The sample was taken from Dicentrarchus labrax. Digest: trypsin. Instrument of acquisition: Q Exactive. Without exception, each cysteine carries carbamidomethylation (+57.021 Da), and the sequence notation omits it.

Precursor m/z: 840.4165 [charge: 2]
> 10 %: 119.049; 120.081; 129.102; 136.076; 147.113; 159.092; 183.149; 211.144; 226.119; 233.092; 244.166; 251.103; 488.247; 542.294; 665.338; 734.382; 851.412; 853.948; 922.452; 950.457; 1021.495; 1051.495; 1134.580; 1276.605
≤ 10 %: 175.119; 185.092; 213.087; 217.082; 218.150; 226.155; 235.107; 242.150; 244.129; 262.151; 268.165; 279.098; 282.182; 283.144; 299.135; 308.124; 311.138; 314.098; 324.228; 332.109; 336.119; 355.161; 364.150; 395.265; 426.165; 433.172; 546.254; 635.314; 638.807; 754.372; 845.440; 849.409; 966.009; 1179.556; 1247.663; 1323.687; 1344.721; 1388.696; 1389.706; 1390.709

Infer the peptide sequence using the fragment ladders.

The precursor m/z of 840.4165 at charge 2+ translates to a neutral mass of 1678.818 Da.

Reading from the C-terminal end, the y series starts at water plus a proton (19.018):
y1 175.119: +156.101 = R
y2 262.151: +87.032 = S
y4 488.247: +226.096 = maybe E + P; order not shown
y5 635.314: +147.067 = F
y6 734.382: +99.068 = V
y7 849.409: +115.027 = D
y8 950.457: +101.048 = T
y9 1021.495: +71.038 = A
y10 1134.580: +113.085 = L/I
y11 1247.663: +113.083 = L/I
y12 1344.721: +97.058 = P
MH+ minus the last y ion: 335.10 = an unresolved gap

b ions, from the N-terminus, starting at a proton (1.007):
b? 336.119: +335.112 = an unresolved gap
b? 433.172: +97.053 = P
b? 546.254: +113.082 = L/I

Reading, N- to C-terminus: (335.112 Da)PLLATDVF(226.096 Da)SR (unresolved stretches are given as masses). L = Leu or Ile.

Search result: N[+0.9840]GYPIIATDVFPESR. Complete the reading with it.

335.112: N[+0.9840]GY, 335.112 by calculation
226.096: PE, 226.095 by calculation
Calculated mass 1678.820 Da; observed 1678.818 Da.

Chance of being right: 0.98
Explained peaks: 175.119 -> y1, 262.151 -> y2, 488.247 -> y4, 635.314 -> y5, 734.382 -> y6, 849.409 -> y7, 950.457 -> y8, 1021.495 -> y9, 1134.580 -> y10, 1247.663 -> y11, 1344.721 -> y12, 336.119 -> b3, 433.172 -> b4, 546.254 -> b5, 308.124 -> a3, 324.228 -> PII internal, 395.265 -> PIIA internal, 120.081 -> F immonium, 136.076 -> Y immonium